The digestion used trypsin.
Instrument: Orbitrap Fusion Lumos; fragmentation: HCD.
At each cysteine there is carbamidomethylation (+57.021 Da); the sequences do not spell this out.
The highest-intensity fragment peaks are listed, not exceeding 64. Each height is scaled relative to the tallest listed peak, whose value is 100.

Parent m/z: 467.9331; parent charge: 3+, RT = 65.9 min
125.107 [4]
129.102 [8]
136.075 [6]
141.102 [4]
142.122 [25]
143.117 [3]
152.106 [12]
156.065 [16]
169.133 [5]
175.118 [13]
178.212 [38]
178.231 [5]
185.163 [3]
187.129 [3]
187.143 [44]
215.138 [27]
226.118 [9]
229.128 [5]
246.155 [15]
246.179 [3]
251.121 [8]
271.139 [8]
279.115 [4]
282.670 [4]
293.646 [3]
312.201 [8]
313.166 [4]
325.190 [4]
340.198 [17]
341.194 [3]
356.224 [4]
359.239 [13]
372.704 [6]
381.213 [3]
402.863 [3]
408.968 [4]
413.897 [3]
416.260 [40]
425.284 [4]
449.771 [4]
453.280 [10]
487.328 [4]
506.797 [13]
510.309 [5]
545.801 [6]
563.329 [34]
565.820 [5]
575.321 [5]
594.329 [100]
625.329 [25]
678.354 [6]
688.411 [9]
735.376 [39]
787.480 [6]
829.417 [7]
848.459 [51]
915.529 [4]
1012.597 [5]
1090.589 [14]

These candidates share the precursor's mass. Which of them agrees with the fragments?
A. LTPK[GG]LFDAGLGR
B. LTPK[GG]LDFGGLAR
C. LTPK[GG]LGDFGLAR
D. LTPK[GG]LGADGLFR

C, sequence LTPK[GG]LGDFGLAR.

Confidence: firm, 99%
Annotation: 175.118 y1; 187.143 a2; 215.138 b2; 229.128 y2-NH3; 246.155 y2; 312.201 internal PK[GG]-CO; 340.198 internal PK[GG]; 359.239 y3; 416.260 y4; 453.280 internal PK[GG]L; 545.801 y9++; 563.329 y5; 594.329 y10++; 625.329 internal PK[GG]LGD; 678.354 y6; 735.376 y7; 848.459 y8; 1090.589 y9